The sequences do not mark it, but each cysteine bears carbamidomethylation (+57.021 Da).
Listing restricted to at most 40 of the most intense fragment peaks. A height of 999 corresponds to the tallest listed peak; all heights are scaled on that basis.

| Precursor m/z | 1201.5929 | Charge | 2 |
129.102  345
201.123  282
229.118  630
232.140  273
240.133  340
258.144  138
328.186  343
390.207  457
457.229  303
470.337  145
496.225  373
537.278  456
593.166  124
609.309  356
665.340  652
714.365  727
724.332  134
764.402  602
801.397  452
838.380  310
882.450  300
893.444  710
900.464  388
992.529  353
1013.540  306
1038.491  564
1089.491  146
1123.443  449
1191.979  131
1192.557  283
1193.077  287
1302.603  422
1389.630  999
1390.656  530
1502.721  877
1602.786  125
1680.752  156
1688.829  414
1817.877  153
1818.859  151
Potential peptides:
1. VEVEKESVLSTYTVNDLSMMK, very high, 99%
Molecular formula: C103H172N24O37S2
Error: -1.8 ppm
Share of listed intensity explained: 61%
Protein match: Carnosine N-methyltransferase (CARNMT1, Q8N4J0)
Protein positions: 375-395
Identified fragments: y1-H2O = 129.102, a2 = 201.123, b2 = 229.118, int. EK-H2O = 240.133, int. EK = 258.144, b3 = 328.186, b4 = 457.229, y4 = 496.225, y5 = 609.309, b6 = 714.365, y6 = 724.332, b7 = 801.397, y7 = 838.380, b8-H2O = 882.450, b8 = 900.464, b9 = 1013.540, y9 = 1038.491, p-NH3(2+) = 1193.077, y11 = 1302.603, y12 = 1389.630, y13 = 1502.721, y15 = 1688.829

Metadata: Biological source: Homo sapiens. Proteolysis was carried out with trypsin. Fragmentation technique: HCD.